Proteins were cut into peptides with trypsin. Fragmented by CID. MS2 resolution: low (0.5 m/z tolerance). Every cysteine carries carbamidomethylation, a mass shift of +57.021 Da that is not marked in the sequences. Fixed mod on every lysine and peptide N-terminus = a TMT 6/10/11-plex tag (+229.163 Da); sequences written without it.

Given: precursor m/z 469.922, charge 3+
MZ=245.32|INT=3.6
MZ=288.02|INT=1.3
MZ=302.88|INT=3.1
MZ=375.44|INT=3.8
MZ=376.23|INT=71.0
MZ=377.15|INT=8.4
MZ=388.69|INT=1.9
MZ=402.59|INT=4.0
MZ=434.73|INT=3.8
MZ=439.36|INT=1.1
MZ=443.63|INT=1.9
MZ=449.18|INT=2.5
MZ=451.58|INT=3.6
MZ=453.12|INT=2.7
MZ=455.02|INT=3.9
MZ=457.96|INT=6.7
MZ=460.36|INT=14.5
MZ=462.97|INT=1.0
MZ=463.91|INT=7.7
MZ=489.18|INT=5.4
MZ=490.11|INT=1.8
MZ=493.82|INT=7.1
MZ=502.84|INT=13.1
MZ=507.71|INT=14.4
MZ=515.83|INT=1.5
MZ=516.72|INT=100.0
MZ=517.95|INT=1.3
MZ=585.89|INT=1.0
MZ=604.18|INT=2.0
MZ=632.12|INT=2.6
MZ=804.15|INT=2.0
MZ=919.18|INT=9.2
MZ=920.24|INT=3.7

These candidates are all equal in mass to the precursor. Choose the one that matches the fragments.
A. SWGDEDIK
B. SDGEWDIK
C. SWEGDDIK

Answer: C (SWEGDDIK).

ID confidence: 0.99
Marked peaks: y1 = 376.23, y1+i = 377.15, b5^2 = 402.59, y6^2 = 453.12, b6^2 = 460.36, parent-H2O^3 = 463.91, y2 = 489.18, y2+i = 490.11, b7-H2O^2 = 507.71, b7^2 = 516.72, b3 = 632.12, b5 = 804.15, b6 = 919.18, b6+i = 920.24